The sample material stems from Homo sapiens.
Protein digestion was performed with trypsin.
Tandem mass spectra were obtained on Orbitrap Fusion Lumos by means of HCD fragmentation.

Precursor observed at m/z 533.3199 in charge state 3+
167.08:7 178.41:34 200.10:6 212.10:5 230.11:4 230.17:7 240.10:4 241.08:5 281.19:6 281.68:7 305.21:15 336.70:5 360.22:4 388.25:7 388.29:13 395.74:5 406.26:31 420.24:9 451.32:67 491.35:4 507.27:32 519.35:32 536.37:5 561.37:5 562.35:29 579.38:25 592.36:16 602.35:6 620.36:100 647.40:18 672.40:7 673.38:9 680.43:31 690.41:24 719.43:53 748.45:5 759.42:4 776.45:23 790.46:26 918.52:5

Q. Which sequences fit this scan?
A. [+304.2071]-DSIVAQTQK[+304.2071], probability 0.99

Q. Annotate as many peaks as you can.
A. y1 +K[+304.2071] 451.32, y2 +Q 579.38, y3 +T 680.43, b1 +[+304.2071]-D 420.24, b2 +S 507.27, b3 +I 620.36, b4 +V 719.43, b5 +A 790.46, b6 +Q 918.52, y2-H2O 561.37, y2-NH3 562.35, y2-NH3 2+ 281.68, y4-H2O 2+ 395.74, b3-H2O 602.35, a3 592.36, internal AQ 200.10, internal QT-H2O 212.10, internal QT 230.11, tag ion 305.21

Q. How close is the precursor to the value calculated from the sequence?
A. Expected m/z 533.3183; deviation +2.9 ppm.